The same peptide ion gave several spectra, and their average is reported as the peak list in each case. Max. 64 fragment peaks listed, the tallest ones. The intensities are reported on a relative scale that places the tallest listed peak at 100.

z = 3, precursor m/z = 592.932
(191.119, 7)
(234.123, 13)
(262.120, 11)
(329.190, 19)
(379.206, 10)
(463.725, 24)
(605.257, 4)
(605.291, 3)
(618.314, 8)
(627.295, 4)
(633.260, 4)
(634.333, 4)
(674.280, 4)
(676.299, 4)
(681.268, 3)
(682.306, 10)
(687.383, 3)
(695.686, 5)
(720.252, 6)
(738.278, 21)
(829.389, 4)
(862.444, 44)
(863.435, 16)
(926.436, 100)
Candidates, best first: {"AFADEM[Oxidation]GIPFM[Oxidation]ETSAK": "high, 90%"}
Modified residues: oxidation on M6 and oxidation on M11; Explained intensity: 75%; Bonds covered: 5 of 15; Source protein: GTP-binding protein YPTM2 (YPTM2, Q05737); Position in protein: 138-153; Order taken from the database: A1-M6, M11-K16
Peaks accounted for: 191.119 a2; 463.725 y8^2+; 618.314 y6-64; 674.280 b7-64; 681.268 b6; 682.306 y6; 720.252 b7-18; 738.278 b7; 829.389 y7; 862.444 y8-64; 863.435 y8-64 isotope; 926.436 y8

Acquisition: Organism(s): Zea mays. Fragmentation by CID.